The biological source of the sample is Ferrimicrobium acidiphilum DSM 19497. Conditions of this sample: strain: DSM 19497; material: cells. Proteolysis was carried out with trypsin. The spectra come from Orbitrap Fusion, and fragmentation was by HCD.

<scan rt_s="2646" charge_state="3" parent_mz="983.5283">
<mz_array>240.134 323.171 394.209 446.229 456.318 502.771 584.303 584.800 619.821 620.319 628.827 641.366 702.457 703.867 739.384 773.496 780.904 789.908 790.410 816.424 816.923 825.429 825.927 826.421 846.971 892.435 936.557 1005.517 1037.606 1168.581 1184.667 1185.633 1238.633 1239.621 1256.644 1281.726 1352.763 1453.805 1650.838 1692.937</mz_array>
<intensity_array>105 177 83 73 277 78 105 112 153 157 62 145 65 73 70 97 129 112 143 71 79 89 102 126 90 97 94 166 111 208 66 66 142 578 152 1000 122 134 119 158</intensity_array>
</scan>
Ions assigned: 456.318 y4, 702.457 y6 +FV, 773.496 y7 +A, 936.557 y8 +Y, 1037.606 y9 +T, 1184.667 y10 +F, 1281.726 y11 +P, 641.366 y11 2+, 1352.763 y12 +A, 1453.805 y13 +T, 1692.937 y16 +PAA, 846.971 y16 2+, 1256.644 b12, 628.827 b12 2+, 892.435 b9-NH3, 446.229 b9-H2O 2+, 1005.517 b10-NH3, 502.771 b10-H2O 2+, 1168.581 b11-NH3, 584.303 b11-H2O 2+, 1238.633 b12-H2O, 1239.621 b12-NH3, 619.821 b12-H2O 2+, 620.319 b12-NH3 2+, 703.867 b14-H2O 2+, 739.384 b15-H2O 2+, 789.908 b16-H2O 2+, 1650.838 b17-NH3, 825.429 b17-H2O 2+, 240.134 internal-APA, 584.800 b11-H2O 2+ isotope, 790.410 b16-H2O 2+ isotope, 825.927 b17-H2O 2+ isotope
Hits:
#1 QPGGYVAHVLYAPAATAPFTYAFVPVIK, 0.90
Chemical formula: C144H210N32O35 | Calculated mass: 2947.5636 Da | Precursor mass error: -0.2 ppm | Cleavages seen: 10 of 27 | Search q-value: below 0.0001 | Source protein: Glycosyltransferase RgtA/B/C/D-like domain-containing protein (FEAC_29130, A0A0D8FQC8) | Organism: Ferrimicrobium acidiphilum | Stretches of unproven order: Q1-A12, P13-A15, F23-V24, P25-K28